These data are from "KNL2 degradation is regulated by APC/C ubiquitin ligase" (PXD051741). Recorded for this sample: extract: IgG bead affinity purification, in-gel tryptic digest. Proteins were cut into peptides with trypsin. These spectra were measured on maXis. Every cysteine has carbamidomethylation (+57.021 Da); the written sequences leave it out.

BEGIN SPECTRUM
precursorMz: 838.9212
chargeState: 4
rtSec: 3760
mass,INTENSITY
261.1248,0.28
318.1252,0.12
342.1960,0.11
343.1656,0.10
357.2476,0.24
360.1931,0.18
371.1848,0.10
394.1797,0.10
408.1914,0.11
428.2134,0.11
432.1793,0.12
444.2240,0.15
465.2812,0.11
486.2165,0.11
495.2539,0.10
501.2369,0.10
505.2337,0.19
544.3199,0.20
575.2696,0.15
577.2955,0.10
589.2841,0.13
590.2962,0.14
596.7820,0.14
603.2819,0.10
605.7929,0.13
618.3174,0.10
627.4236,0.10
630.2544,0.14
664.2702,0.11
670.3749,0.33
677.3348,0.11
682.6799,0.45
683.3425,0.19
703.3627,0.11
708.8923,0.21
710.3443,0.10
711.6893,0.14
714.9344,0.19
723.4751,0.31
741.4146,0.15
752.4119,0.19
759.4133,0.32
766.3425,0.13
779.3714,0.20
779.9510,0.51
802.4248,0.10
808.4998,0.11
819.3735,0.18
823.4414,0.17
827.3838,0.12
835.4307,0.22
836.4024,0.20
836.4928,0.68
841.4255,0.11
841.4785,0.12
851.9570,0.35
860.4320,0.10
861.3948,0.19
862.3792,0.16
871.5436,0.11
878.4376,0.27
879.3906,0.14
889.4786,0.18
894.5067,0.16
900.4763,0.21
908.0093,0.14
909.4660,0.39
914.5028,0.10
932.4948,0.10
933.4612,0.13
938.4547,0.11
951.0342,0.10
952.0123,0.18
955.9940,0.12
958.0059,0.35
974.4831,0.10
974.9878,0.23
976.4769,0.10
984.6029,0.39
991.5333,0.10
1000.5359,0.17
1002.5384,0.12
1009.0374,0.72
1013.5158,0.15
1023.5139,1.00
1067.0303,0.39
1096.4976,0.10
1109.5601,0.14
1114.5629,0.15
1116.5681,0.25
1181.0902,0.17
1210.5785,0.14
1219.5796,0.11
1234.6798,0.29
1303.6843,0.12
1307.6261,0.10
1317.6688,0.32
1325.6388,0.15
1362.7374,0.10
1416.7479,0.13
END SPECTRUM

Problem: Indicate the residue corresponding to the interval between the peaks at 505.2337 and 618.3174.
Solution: They sit 113.0837 apart, and that matches leucine or isoleucine (L/I) (residue mass 113.0841).

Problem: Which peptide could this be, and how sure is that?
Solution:
- FIEDLCTLEVSPMDGQTLTEALHAHGVNVR, probability 0.90

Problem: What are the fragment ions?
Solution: 1023.51 = y19++; 682.68 = y19+++; 1067.03 = y20++; 909.47 = y17++; 851.96 = y16++; 759.41 = y14++; 1116.57 = y21++; 974.99 = y18++; 900.48 = y17-H2O++; 708.89 = y13++; 544.32 = y5+; 505.23 = b4+; 861.39 = b7-H2O+; 752.41 = y7+; 889.48 = y8+; 823.44 = y15++; 1181.09 = y22++; 711.69 = y20+++; 879.39 = b7+; 630.25 = int PMDGQT; 1303.68 = y12+; 974.48 = b8-H2O+; 1307.63 = b11+; 618.32 = b5+